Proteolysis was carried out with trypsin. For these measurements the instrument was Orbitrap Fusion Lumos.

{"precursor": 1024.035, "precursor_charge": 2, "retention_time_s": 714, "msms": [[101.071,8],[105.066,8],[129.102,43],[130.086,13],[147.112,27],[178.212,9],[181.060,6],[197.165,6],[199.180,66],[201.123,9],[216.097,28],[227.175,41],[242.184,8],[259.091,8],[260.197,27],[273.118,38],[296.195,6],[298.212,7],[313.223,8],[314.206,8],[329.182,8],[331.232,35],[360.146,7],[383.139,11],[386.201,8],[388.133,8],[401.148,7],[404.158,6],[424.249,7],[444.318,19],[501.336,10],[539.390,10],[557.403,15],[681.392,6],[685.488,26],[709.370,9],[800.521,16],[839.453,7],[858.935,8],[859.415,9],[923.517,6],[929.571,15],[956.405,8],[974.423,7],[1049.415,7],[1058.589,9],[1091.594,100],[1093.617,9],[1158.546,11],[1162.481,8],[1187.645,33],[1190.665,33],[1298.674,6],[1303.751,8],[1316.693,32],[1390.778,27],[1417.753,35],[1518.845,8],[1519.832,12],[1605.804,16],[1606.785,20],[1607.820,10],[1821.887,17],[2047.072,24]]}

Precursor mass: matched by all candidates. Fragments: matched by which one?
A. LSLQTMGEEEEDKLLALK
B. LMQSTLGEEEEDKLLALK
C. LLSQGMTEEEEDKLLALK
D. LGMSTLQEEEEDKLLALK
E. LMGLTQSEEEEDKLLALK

Choice C (LLSQGMTEEEEDKLLALK). The b and y ion matches total 15 for A, 12 for B, 17 for C, 12 for D and 12 for E.

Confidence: 99%
Marked peaks:
immonium Q	101.071
y1-H2O	129.102
y1-NH3	130.086
y1	147.112
a2	199.180
int(LS)	201.123
int(SQ)	216.097
b2	227.175
y2-H2O	242.184
int(EE)	259.091
y2	260.197
int(SQG)	273.118
b3-H2O	296.195
int(LLA)	298.212
y3-H2O	313.223
b3	314.206
int(LSQ)	329.182
y3	331.232
int(LSQG)	386.201
int(EEE)	388.133
int(SQGM)	404.158
b4-H2O	424.249
y4	444.318
y5	557.403
y6	685.488
y12++	709.370
y7	800.521
b15++	858.935
y8	929.571
y9	1058.589
y10	1187.645
y11-H2O	1298.674
y11	1316.693
y12	1417.753
y14	1605.804